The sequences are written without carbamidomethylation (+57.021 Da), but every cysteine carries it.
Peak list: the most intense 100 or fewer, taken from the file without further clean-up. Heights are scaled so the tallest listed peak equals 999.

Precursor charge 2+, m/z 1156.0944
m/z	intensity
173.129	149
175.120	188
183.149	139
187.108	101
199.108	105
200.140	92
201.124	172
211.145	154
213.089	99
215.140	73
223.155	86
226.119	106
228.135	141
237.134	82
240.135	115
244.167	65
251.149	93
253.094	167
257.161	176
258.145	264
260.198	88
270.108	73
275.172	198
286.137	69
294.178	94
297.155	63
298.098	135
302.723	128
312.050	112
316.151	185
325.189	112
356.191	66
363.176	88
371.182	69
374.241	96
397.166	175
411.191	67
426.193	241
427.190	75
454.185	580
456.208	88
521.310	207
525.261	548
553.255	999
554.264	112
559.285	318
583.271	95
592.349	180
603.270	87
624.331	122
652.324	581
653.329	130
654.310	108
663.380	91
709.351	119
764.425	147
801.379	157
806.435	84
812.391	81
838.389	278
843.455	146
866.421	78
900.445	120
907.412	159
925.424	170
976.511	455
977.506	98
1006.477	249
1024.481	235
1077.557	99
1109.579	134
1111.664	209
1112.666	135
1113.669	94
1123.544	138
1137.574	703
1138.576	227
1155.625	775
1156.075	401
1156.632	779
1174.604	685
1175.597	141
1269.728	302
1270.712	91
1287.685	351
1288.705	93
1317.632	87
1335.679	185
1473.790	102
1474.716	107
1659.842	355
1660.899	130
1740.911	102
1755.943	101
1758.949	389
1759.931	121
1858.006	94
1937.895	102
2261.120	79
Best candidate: GVCHVVGESVLPTPDTAAFVQK
Confidence in the match: 99%
PTMs: only the fixed ones; Calculated monoisotopic mass: 2310.1678 Da; Precursor error: +2.8 ppm; Matched intensity: 62%; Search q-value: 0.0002; Source protein: ER membrane protein complex subunit 10 (CELE_Y43F8C.7, Q9XWP1); Species: Caenorhabditis elegans; Precursor neutral mass: 2310.174 Da
Peak annotations: LP-CO internal at 183.149, SV internal at 187.108, PT internal at 199.108, VQ-CO internal at 200.140, LP internal at 211.145, PD internal at 213.089, VQ internal at 228.135, HV internal at 237.134, y2-H2O at 257.161, y2-NH3 at 258.145, y2 at 275.172, CH internal at 298.098, ESV internal at 316.151, y3 at 374.241, VCH internal at 397.166, a4 at 426.193, b4 at 454.185, PDTAA internal at 456.208, y4 at 521.310, a5 at 525.261, b5 at 553.255, b5 iso1 at 554.264, PTPDTA internal at 583.271, y5 at 592.349, a6 at 624.331, b6 at 652.324, b6 iso1 at 653.329, y6 at 663.380, b7 at 709.351, y7 at 764.425, b8 at 838.389, b9-H2O at 907.412, b9 at 925.424, y9 at 976.511, y9 iso1 at 977.506, b10-H2O at 1006.477, b10 at 1024.481, y10 at 1077.557, a11 at 1109.579, b11 at 1137.574, b11 iso1 at 1138.576, y11 at 1174.604, y11 iso1 at 1175.597, y12 at 1287.685, b13 at 1335.679, y14 at 1473.790, y16 at 1659.842, y17-H2O at 1740.911, y17 at 1758.949, y18 at 1858.006

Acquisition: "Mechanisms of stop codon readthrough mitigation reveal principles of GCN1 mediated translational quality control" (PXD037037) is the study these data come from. Species listed for the study: Caenorhabditis elegans and Homo sapiens. The digestion used trypsin. Acquisition details: instrument Q Exactive HF, fragmentation HCD.